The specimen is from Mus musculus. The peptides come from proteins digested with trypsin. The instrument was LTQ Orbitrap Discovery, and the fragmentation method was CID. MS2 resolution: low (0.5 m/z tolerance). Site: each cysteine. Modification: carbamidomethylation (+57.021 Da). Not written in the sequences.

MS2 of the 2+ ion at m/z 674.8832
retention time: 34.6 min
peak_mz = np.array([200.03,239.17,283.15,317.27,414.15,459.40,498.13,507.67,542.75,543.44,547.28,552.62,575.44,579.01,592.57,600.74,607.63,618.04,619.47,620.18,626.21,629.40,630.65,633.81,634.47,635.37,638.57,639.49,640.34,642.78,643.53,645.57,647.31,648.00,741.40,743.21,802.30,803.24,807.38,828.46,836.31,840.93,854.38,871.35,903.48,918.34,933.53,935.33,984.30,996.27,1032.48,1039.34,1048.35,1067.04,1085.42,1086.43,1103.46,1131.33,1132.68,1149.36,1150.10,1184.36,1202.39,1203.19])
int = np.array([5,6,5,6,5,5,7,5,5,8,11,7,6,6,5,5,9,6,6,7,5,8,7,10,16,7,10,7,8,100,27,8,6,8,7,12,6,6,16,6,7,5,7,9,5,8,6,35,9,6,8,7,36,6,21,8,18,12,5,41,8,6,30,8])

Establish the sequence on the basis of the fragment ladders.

The precursor m/z of 674.8832 at charge 2+ translates to a neutral mass of 1347.752 Da.

Starting from water plus a proton (19.018), the y series reads from the C-terminus:
y 317.27: +298.25 = a gap of unknown composition
y 547.28: +230.01 = maybe D + D, or E + T, or M + V; order not shown
y 807.38: +260.10 = maybe E + M, or F + L/I, or L/I + M(+15.99), or P + Y; order not shown
y 935.33: +127.95 = K/Q
y 1048.35: +113.02 = L/I
y 1149.36: +101.01 = T
Gap from the last y ion to MH+: 199.40 = maybe A + K/Q; order not shown

With a proton (1.007) as the starting point, the b ladder from the N-terminus reads:
b2 200.03: +199.02 = maybe A + K/Q; order not shown
b4 414.15: +214.12 = maybe D + V, or L/I + T; order not shown
b 802.30: +388.15 = a gap of unknown composition
b 903.48: +101.18 = T
b 1032.48: +129.00 = E
b 1103.46: +70.98 = A
b 1202.39: +98.93 = V
Interval from the last b ion to the full peptide (MH+ less H2O): 128.36 = K/Q

Together the steps give <gap 199.02>TL(K/Q)<gap 260.10>TEAV(K/Q), with each open stretch written as its mass. Leu and Ile weigh the same, so both are written L.

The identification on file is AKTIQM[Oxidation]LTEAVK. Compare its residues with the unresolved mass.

AK weighs 199.132, for the gap of 199.02.
M[Oxidation]L weighs 260.119, for the gap of 260.10.
Whole peptide: calculated 1347.743 Da, measured 1347.752.

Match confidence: very strong, 99%
Identified fragments: b2+ (200.03), b3-H2O+ (283.15), y3+ (317.27), b4+ (414.15), y5+ (547.28), y10++ (575.44), b7+ (802.30), y7+ (807.38), b8+ (903.48), y8-NH3+ (918.34), y8+ (935.33), b9+ (1032.48), y9+ (1048.35), b10-H2O+ (1085.42), b10+ (1103.46), y10+ (1149.36), b11+ (1202.39), b11+ M+1 (1203.19)